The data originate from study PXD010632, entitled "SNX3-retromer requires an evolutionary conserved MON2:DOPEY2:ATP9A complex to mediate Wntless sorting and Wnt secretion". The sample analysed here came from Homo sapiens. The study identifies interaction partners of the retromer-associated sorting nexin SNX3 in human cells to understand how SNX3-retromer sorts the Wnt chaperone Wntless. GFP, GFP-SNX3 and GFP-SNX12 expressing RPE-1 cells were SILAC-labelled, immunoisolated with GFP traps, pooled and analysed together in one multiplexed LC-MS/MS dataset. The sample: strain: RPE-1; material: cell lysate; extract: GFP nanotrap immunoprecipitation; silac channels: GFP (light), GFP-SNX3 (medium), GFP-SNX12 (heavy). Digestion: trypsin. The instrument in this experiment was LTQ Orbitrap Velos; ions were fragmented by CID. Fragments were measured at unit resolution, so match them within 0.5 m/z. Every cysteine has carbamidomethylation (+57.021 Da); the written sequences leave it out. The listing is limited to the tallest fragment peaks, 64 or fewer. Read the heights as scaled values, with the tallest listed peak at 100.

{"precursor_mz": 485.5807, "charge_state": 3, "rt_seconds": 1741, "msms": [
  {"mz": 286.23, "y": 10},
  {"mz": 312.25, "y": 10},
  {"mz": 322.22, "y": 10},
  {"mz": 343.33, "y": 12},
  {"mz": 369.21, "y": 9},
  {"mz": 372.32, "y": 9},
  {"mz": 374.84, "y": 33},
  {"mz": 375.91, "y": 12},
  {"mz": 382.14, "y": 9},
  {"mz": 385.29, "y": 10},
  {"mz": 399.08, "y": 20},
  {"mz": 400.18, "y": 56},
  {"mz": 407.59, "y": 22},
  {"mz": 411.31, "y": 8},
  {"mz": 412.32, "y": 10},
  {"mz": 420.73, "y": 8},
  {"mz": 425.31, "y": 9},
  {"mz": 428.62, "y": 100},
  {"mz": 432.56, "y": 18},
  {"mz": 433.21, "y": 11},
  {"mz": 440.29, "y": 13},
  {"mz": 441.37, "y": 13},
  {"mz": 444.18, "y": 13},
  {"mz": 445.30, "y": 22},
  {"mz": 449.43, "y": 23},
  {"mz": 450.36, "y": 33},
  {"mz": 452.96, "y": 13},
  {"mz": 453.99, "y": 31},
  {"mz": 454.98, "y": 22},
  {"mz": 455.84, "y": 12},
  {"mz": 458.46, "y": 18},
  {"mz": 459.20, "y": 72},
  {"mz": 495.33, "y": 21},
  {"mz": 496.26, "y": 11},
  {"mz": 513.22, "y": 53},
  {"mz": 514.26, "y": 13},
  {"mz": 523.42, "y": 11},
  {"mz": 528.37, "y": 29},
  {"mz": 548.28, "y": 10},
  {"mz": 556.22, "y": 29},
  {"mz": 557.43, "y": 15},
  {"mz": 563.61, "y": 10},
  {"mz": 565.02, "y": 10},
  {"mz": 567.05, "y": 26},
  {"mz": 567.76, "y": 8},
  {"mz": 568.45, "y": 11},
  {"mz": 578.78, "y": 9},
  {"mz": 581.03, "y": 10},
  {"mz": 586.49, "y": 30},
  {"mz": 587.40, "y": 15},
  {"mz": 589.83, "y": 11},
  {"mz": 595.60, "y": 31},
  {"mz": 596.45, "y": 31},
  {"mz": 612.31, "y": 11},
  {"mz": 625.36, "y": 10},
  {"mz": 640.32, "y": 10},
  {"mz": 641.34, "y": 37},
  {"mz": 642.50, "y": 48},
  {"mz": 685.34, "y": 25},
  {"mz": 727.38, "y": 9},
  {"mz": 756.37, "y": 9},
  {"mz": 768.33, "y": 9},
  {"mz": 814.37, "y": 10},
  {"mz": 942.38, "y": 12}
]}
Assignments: 400.18 y3 | 513.22 y4 | 641.34 y5 | 450.36 y7++ | 556.22 b4 | 528.37 b8++ | 685.34 b5 | 407.59 b6++ | 942.38 b7 | 343.33 b5++ | 286.23 y2 | 814.37 b6 | 382.14 y3-H2O
Possible identities:
1) R[Label:13C(6)15N(4)]NFQEEQINTR[Label:13C(6)15N(4)] | confident, 99%
Modified residues: a heavy SILAC label on R1 and a heavy SILAC label on R11
Formula: C47[13C]12H95N13[15N]8O21
Calculated monoisotopic mass: 1453.7177 Da
Mass error: +1.8 ppm
Share of listed intensity explained: 27%
Neutral mass: 1453.720 Da